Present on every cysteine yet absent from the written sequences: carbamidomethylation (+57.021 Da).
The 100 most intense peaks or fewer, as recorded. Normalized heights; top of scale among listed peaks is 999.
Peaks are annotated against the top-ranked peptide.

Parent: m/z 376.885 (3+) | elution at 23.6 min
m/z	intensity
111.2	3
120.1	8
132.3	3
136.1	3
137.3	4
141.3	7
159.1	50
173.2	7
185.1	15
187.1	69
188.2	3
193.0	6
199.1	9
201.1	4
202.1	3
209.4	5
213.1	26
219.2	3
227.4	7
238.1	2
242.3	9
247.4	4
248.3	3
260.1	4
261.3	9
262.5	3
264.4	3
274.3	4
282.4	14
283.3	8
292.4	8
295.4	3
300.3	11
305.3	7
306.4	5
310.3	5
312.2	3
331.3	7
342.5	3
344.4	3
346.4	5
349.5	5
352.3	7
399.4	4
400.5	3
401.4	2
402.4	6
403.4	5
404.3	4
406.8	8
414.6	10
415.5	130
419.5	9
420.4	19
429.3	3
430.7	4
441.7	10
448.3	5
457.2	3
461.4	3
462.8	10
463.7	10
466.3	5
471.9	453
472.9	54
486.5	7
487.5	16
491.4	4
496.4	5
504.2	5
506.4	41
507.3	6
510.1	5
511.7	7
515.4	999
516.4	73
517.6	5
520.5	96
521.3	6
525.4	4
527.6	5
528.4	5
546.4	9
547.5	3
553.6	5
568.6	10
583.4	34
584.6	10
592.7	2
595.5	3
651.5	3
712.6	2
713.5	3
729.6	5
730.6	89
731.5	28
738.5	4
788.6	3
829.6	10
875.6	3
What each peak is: 583.4 y(4); 730.6 y(5); 415.5 y(6)++; 471.9 y(7)++; 515.4 y(8)++; 187.1 b(2); 506.4 y(8)-H2O++; 159.1 a(2); 584.6 y(4) M+1; 731.5 y(5) M+1
Ranking:
1) VSLVFYQHK(+8.01) (secure, 99%)
Molecular formula: C48[13C]6H81N11[15N]2O13 | Calculated monoisotopic mass: 1127.6219 Da | Backbone bonds with an ion: 5 of 8 | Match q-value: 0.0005 | Protein's organism: Mus musculus | Measured neutral mass: 1127.633 Da

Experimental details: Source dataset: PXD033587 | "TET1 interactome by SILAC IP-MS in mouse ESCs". The biological material was derived from Mus musculus. The study asks whether TET1 has catalytic activity-independent functions at bivalent genes in mouse embryonic stem cells by mapping its protein interactome. FLAG-tagged TET1 immunoprecipitates were compared with empty-vector immunoprecipitates by SILAC, in two label-swapped biological replicates. Conditions of this sample: material: embryonic stem cells; silac mix: empty vector IP (light) vs Tet1 FLAG IP (heavy). Proteins were digested with trypsin. The instrument was LTQ Orbitrap Velos, and the fragmentation method was CID. Low-resolution MS/MS; allow 0.5 m/z on fragment masses.